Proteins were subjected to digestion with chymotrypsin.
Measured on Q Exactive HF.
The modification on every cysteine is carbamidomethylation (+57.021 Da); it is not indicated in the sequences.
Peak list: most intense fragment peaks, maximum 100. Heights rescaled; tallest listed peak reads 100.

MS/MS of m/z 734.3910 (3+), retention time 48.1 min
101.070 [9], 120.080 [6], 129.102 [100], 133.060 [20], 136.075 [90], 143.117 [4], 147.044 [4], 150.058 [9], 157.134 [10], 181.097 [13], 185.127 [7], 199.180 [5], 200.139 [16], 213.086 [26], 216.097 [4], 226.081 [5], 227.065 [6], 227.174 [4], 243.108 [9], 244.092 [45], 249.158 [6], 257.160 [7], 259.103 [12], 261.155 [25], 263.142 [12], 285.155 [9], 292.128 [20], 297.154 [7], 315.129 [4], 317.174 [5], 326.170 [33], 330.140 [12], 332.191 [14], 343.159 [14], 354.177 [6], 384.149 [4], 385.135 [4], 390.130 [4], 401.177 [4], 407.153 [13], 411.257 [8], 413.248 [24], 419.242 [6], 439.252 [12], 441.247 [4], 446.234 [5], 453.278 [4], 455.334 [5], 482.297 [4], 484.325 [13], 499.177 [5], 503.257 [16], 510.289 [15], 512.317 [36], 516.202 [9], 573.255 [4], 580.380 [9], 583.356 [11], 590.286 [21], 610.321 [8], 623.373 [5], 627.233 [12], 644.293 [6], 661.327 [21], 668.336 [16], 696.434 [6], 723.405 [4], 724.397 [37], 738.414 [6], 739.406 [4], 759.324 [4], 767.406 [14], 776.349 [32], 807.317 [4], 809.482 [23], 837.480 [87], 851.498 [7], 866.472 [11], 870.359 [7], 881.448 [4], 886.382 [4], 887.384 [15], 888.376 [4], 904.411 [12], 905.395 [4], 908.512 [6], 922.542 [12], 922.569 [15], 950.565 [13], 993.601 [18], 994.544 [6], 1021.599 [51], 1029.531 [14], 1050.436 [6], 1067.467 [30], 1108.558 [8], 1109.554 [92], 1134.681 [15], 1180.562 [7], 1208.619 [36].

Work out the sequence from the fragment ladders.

Given a precursor m/z of 734.3910 and a charge of 3+, the neutral mass equals 2200.151 Da.

y series, read from the C-terminus, starting from water plus a proton (19.018):
y1 133.060: +114.042 = N
y2 261.155: +128.095 = K
y3 332.191: +71.036 = A
y4 446.234: +114.043 = N
y5 503.257: +57.023 = G
y6 590.286: +87.029 = S
y7 661.327: +71.041 = A
y8 776.349: +115.022 = D
y9 904.411: +128.062 = Q
y10 1067.467: +163.056 = Y
y11 1180.562: +113.095 = L/I
Difference between MH+ and the last y ion: 1020.60 = an open gap

For the b series, read from the N-terminus and start from a proton (1.007):
b? 512.317: +511.310 = an open gap
b? 724.397: +212.080 = perhaps D + P (order unknown)
b? 837.480: +113.083 = L/I
b? 950.565: +113.085 = L/I
b? 1021.599: +71.034 = A
b? 1134.681: +113.082 = L/I

Partial sequence: [511.310 Da][212.080 Da]LLALYQDASGNAKN. Leu and Ile weigh the same, so both are written L.

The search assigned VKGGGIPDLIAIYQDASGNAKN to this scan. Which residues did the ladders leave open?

511.310 Da is VKGGGI, whose residues add up to 511.312.
212.080 Da is PD, whose residues add up to 212.080.
The peptide's calculated mass is 2200.149 Da.

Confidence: firm, 99%
Fragment annotation:
101.070	Q immonium
133.060	y1+
136.075	Y immonium
216.097	ASG internal
243.108	GNA internal
259.103	SGN internal
261.155	y2+
285.155	GGGI internal
315.129	QDA internal
326.170	IPD internal
330.140	ASGN internal
332.191	y3+
407.153	YQD internal
419.242	b9++
439.252	IPDL internal
446.234	y4+
484.325	a6+
503.257	y5+
510.289	PDLIA internal
512.317	b6+
573.255	y6-NH3+
590.286	y6+
623.373	PDLIAI internal
644.293	y7-NH3+
661.327	y7+
724.397	b8+
759.324	y8-NH3+
776.349	y8+
809.482	a9+
837.480	b9+
887.384	y9-NH3+
904.411	y9+
922.569	a10+
950.565	b10+
993.601	a11+
1021.599	b11+
1050.436	y10-NH3+
1067.467	y10+
1134.681	b12+
1180.562	y11+